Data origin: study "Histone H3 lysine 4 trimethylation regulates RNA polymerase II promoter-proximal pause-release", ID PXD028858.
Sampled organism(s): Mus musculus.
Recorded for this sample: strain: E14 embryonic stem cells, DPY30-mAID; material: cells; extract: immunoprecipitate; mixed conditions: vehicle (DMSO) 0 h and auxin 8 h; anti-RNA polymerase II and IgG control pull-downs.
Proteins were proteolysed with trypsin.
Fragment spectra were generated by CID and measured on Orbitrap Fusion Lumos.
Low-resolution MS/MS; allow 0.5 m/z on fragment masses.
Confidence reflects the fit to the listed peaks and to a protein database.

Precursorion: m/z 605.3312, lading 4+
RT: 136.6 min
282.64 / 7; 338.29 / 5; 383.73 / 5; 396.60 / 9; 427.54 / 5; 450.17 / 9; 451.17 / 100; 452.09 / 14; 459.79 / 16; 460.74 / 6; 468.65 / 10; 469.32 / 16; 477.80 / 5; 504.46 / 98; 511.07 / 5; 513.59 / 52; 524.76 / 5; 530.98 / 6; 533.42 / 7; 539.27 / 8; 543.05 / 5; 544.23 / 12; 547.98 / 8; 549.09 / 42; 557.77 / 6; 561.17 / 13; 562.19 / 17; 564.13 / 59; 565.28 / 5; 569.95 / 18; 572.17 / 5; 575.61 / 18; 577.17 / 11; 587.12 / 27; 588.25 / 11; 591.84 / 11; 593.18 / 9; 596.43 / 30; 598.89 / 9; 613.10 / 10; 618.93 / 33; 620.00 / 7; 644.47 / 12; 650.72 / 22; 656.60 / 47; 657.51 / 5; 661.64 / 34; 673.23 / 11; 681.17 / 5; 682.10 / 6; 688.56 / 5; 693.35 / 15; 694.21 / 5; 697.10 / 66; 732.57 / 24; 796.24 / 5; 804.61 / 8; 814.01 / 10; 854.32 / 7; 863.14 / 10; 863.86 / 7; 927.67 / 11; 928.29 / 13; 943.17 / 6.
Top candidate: (tmtpro)-SQVFSTAADGQ(deam)TQVEIK(tmtpro) [55%]; or (tmtpro)-SQ(deam)VFSTAADGQTQVEIK(tmtpro) [25%]; or (tmtpro)-SQVFSTAADGQTQ(deam)VEIK(tmtpro) [10%]
Protein: Stress-70 protein, mitochondrial (Hspa9, P38647)
Residues: 469-485
Organism: Mus musculus
Precursor neutral mass: 2417.296 Da
Assigned peaks, taking the likeliest candidate: 282.64 [y2++], 396.60 [y4++], 451.17 [y1], 452.09 [y1 M+1], 549.09 [b8++], 564.13 [y2], 565.28 [y2 M+1], 661.64 [y9++], 693.35 [y3], 694.21 [y3 M+1], 697.10 [y10++], 814.01 [b13++], 863.14 [b14++], 928.29 [b15++]